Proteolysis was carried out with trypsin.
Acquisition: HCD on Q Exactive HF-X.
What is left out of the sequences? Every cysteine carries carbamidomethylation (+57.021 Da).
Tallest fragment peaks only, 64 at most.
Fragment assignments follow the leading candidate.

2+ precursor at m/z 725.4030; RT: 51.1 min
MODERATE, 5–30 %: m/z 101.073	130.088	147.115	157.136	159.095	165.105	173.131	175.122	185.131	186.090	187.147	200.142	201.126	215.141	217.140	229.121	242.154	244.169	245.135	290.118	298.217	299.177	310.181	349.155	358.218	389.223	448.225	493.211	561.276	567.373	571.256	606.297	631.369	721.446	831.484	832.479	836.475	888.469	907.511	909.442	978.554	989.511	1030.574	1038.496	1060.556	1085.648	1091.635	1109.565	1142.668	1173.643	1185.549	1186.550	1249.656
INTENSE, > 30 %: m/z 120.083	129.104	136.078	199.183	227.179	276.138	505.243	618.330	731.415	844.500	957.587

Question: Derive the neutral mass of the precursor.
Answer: A neutral mass of 1448.791 Da follows from (m/z − 1.00728) × 2.

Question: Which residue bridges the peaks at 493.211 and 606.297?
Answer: The residue matching the gap of 113.086 is leucine or isoleucine (L/I), residue mass 113.084.

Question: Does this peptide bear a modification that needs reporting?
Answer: None to report.

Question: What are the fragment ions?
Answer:
* 175.122 = y1 +R
* 448.225 = y4 +GSE
* 505.243 = y5 +G
* 618.330 = y6 +I
* 731.415 = y7 +I
* 844.500 = y8 +L
* 957.587 = y9 +I
* 1085.648 = y10 +Q
* 1142.668 = y11 +G
* 493.211 = b5
* 606.297 = b6 +I
* 290.118 = b3-H2O
* 299.177 = GQI internal
* 349.155 = YGQ internal
* 101.073 = imm Q
* 136.078 = imm Y

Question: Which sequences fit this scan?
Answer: GSYGQILIIGGSER
Confidence: 99%

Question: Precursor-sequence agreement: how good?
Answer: m/z (calc) = 725.3884; error = +20.1 ppm.

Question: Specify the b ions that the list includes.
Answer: b5 and b6.

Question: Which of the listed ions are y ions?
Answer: y1, y4, y5, y6, y7, y8, y9, y10 and y11.